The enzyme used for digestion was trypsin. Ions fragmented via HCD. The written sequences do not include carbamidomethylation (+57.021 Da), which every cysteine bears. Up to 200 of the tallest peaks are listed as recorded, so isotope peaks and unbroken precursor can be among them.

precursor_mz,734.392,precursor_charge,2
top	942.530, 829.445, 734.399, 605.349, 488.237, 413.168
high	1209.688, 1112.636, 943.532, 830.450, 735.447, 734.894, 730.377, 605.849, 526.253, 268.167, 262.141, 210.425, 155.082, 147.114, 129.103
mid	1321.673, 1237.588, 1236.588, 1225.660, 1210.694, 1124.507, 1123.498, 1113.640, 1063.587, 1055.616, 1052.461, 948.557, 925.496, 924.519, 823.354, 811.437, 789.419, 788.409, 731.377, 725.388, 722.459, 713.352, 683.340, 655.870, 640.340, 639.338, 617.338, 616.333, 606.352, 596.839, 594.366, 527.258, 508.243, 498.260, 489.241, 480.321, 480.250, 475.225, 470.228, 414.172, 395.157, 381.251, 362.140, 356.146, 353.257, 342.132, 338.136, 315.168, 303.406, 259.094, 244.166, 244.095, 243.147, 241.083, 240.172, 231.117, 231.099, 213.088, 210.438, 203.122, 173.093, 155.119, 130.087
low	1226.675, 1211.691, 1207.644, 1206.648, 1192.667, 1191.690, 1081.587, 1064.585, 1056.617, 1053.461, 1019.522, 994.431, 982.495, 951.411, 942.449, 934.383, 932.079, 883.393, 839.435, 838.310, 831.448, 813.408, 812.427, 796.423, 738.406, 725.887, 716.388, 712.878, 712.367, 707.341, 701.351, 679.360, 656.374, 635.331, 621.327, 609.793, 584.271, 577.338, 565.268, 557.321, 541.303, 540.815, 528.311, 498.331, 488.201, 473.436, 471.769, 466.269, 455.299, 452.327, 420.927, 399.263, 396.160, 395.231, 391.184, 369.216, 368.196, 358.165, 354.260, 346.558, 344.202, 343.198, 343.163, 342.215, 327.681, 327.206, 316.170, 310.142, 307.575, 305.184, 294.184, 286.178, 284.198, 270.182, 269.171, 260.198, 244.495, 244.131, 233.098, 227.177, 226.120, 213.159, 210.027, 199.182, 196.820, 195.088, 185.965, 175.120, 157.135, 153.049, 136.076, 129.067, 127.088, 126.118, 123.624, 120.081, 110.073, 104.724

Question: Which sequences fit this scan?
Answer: [+27.9949]-ETPGLIVNKPEDK
Confidence in the match: probable, 90%

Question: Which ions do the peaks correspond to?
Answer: internal-PG-CO = 127.088, y1-H2O = 129.103, y1-NH3 = 130.087, y1 = 147.114, internal-PG = 155.082, internal-LI-CO = 199.182, internal-IV = 213.159, internal-LI = 227.177, a2 = 231.099, b2-H2O = 241.083, internal-NK = 243.147, y2-H2O = 244.131, b2 = 259.094, y2 = 262.141, internal-PGL = 268.167, internal-PGL iso1 = 269.171, internal-GLI = 284.198, internal-IVN = 327.206, b3-H2O = 338.136, internal-PED = 342.132, internal-VNK = 342.215, b3 = 356.146, internal-TPGL = 369.216, internal-PGLI = 381.251, y3 = 391.184, b4-H2O = 395.157, b4-H2O iso1 = 396.160, b4 = 413.168, b4 iso1 = 414.172, internal-IVNK = 455.299, y4-H2O = 470.228, y8^2 = 471.769, internal-PGLIV = 480.321, y4 = 488.237, y4 iso1 = 489.241, a5 = 498.260, b5-H2O = 508.243, b5 = 526.253, b5 iso1 = 527.258, y9^2 = 528.311, internal-PGLIVN = 594.366, y11-NH3^2 = 596.839, y11^2 = 605.349, y11^2 iso1 = 605.849, y11^2 iso2 = 606.352, y5 = 616.333, y5 iso1 = 617.338, b6-H2O = 621.327, b6 = 639.338, b6 iso1 = 640.340, y12^2 = 655.870, y12^2 iso1 = 656.374, y6-H2O = 712.367, y6-NH3 = 713.352, precursor-H2O^2 = 725.388, precursor-H2O^2 iso1 = 725.887, y6 = 730.377, y6 iso1 = 731.377, b7 = 738.406, y7-H2O = 811.437, y7 = 829.445, y7 iso1 = 830.450, y7 iso2 = 831.448, y8-H2O = 924.519, y8-NH3 = 925.496, y8 = 942.530, y8 iso1 = 943.532, y9 = 1055.616, y9 iso1 = 1056.617, y10 = 1112.636, y10 iso1 = 1113.640, y11-H2O = 1191.690, y11-NH3 = 1192.667, b11 = 1206.648, b11 iso1 = 1207.644, y11 = 1209.688, y11 iso1 = 1210.694, y11 iso2 = 1211.691, b12 = 1321.673

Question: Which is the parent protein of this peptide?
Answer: Short/branched chain specific acyl-CoA dehydrogenase, mitochondrial (CG3902, Q95U46), residues 220 to 232 (other genes whose proteins hold it: 1).

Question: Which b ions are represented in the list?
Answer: b2, b3, b4, b5, b6, b7, b11 and b12.

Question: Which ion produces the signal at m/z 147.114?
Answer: What appears at m/z 147.114 is y1, namely the last residue (K), charge 1+.

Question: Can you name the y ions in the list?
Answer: y1, y2, y3, y4, y5, y6, y7, y8, y9, y10, y11 and y12.